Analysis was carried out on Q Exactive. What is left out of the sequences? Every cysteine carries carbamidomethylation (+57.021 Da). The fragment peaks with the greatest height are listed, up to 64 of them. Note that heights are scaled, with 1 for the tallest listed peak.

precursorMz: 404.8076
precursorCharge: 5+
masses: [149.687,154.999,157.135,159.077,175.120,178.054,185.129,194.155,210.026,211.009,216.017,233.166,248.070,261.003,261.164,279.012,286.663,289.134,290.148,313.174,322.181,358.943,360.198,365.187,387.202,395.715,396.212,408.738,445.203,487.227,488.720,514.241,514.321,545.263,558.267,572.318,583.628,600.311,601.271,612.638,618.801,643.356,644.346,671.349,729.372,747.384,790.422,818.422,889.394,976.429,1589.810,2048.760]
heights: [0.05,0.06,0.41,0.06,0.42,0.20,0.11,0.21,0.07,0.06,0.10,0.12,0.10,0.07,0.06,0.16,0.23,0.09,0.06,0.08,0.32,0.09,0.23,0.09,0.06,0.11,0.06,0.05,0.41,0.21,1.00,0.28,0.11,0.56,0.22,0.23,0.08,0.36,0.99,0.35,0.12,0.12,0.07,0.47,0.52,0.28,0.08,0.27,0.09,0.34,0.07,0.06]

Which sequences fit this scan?
1) LASERNLFISCKSSHDR - 0.99

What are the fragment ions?
157.135 (a2) | 159.077 (int. AS) | 175.120 (y1) | 185.129 (b2) | 233.166 (int. LF-CO) | 248.070 (int. SC) | 261.164 (int. LF) | 289.134 (int. CK) | 290.148 (y2) | 365.187 (y6++) | 445.203 (y7++) | 487.227 (int. SERN) | 488.720 (y8++) | 514.241 (y4) | 545.263 (y9++) | 583.628 (y14+++) | 601.271 (y5) | 612.638 (y15+++) | 618.801 (y10++) | 643.356 (a6) | 671.349 (b6) | 729.372 (y6) | 889.394 (y7) | 976.429 (y8)

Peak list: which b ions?
b2 and b6.

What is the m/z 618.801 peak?
Ion: y10++. m/z: 618.801. Corresponds to the last 10 residues (FISCKSSHDR), charge 2+.

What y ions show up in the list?
y1, y2, y4, y5, y6, y7, y8, y9, y10, y14 and y15.

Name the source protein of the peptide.
Lamina-associated polypeptide 2, isoform alpha (TMPO, P42166), residues 270 to 286.